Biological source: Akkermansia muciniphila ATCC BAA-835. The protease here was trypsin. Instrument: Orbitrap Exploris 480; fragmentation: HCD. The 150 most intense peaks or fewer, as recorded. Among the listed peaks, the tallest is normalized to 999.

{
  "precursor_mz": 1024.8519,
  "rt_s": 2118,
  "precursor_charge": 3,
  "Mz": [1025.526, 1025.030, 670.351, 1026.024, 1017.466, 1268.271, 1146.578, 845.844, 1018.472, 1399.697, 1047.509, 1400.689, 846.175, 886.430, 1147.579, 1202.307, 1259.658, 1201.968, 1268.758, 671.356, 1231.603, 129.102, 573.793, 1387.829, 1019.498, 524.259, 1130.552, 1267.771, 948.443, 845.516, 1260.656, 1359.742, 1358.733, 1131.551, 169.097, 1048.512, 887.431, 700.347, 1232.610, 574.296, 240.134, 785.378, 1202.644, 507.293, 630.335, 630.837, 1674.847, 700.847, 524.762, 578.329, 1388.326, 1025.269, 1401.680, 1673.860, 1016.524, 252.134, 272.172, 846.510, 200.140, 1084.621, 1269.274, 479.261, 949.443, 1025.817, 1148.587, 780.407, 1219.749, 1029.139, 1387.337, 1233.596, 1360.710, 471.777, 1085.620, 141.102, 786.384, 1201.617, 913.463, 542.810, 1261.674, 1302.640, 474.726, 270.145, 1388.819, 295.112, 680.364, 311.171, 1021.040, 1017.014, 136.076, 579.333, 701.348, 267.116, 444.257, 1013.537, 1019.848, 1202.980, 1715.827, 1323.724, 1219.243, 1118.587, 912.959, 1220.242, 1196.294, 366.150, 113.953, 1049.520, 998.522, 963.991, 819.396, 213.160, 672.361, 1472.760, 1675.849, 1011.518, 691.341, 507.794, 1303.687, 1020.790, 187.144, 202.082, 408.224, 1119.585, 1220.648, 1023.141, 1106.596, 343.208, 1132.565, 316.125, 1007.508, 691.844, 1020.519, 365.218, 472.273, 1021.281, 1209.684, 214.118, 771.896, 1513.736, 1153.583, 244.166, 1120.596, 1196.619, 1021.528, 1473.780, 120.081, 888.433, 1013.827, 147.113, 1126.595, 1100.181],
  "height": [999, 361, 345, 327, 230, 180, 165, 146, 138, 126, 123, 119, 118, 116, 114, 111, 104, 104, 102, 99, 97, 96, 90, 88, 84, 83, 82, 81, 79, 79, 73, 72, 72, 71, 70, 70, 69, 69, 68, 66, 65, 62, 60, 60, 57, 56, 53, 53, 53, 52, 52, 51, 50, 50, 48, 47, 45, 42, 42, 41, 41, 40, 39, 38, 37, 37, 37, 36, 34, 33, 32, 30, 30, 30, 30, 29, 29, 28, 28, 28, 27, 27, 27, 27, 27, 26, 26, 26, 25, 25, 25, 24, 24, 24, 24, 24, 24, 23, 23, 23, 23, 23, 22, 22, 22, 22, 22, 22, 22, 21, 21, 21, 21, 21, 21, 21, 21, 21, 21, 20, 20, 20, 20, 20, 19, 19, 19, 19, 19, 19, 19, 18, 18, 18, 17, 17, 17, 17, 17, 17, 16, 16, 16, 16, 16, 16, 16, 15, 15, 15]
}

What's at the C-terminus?
That is arginine (R).

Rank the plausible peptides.
ALREEGYEVVLVNSNPATIMTDPETAPR
ID confidence: very strong

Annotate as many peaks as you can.
136.076 = immonium Y | 141.102 = internal-PA-CO | 169.097 = internal-PA | 202.082 = internal-NS | 213.160 = internal-VL | 214.118 = y4-NH3++ | 252.134 = internal-PAT-H2O | 270.145 = internal-PAT | 272.172 = y2 | 316.125 = internal-NSN | 343.208 = y3 | 444.257 = y4 | 474.726 = b8++ | 524.259 = b9++ | 524.762 = b9++ M+1 | 573.793 = b10++ | 574.296 = b10++ M+1 | 630.335 = b11++ | 630.837 = b11++ M+1 | 670.351 = y6 | 671.356 = y6 M+1 | 672.361 = y6 M+2 | 691.341 = y13-H2O++ | 691.844 = y13-H2O++ M+1 | 700.347 = y13++ | 700.847 = y13++ M+1 | 701.348 = y13++ M+2 | 771.896 = b14-NH3++ | 780.407 = b14++ | 785.378 = y7 | 786.384 = y7 M+1 | 819.396 = b7 | 886.430 = y8 | 887.431 = y8 M+1 | 888.433 = y8 M+2 | 912.959 = b17-NH3++ | 913.463 = b17-NH3++ M+1 | 948.443 = b8 | 949.443 = b8 M+1 | 963.991 = y18++ | 1017.466 = y9 | 1018.472 = y9 M+1 | 1047.509 = b9 | 1048.512 = b9 M+1 | 1049.520 = b9 M+2 | 1118.587 = a10 | 1119.585 = a10 M+1 | 1120.596 = a10 M+2 | 1130.552 = y10 | 1131.551 = y10 M+1 | 1132.565 = y10 M+2 | 1146.578 = b10 | 1147.579 = b10 M+1 | 1148.587 = b10 M+2 | 1231.603 = y11 | 1232.610 = y11 M+1 | 1259.658 = b11 | 1260.656 = b11 M+1 | 1302.640 = y12 | 1358.733 = b12 | 1359.742 = b12 M+1 | 1399.697 = y13 | 1400.689 = y13 M+1 | 1472.760 = b13 | 1513.736 = y14 | 1673.860 = b15

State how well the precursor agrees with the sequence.
The theoretical m/z is 1024.8484, which gives an error of +3.4 ppm.